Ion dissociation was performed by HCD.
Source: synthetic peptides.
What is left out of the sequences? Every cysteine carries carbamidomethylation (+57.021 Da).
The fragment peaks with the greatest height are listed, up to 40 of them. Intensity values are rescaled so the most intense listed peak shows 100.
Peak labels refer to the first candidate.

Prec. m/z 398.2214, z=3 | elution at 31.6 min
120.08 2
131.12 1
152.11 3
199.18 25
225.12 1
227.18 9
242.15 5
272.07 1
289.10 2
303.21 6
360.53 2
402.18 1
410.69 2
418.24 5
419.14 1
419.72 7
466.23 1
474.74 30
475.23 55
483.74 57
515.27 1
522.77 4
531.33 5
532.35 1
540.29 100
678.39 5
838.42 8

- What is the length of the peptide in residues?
  9 residues.

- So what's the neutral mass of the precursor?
  1191.642 Da, obtained as 3 × (m/z − 1.00728).

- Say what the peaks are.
  immonium F 120.08
y2++ 152.11
a2 199.18
b2 227.18
int LQ 242.15
int QC 289.10
y2 303.21
y8+++ 360.53
int LQC 402.18
y3 418.24
y6++ 419.72
y7-H2O++ 474.74
y7-NH3++ 475.23
y7++ 483.74
b4 515.27
y4 531.33
y8++ 540.29
y5 678.39
y6 838.42

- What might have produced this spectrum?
  ILQCFLDRK (confidence 0.99)